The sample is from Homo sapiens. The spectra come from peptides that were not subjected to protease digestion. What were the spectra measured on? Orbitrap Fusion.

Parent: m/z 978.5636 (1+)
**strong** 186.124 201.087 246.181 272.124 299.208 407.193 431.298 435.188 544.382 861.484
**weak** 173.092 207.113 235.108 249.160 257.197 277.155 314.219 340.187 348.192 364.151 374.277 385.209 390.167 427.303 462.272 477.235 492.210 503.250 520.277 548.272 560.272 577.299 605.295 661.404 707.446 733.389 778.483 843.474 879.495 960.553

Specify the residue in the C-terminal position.
That is valine (V).

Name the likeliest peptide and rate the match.
AEAYLGKKV - 0.99

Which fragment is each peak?
ion	m/z
a2	173.09
internal GK	186.12
b2	201.09
internal AY-CO	207.11
internal AY	235.11
y2	246.18
internal YL-CO	249.16
internal KK	257.20
b3	272.12
internal YL	277.16
internal LGK	299.21
internal GKK	314.22
internal AYL	348.19
internal EAY	364.15
y3	374.28
a4	407.19
internal LGKK	427.30
y4	431.30
b4	435.19
internal YLGK	462.27
internal EAYL	477.24
a5	520.28
y5	544.38
b5	548.27
a6	577.30
b6	605.30
y6	707.45
b7	733.39
y7	778.48
b8-H2O	843.47
b8	861.48
precursor-H2O	960.55

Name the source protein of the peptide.
Endoplasmic reticulum chaperone BiP (HSPA5, P11021), residues 157 to 165.

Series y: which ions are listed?
y2, y3, y4, y5, y6 and y7.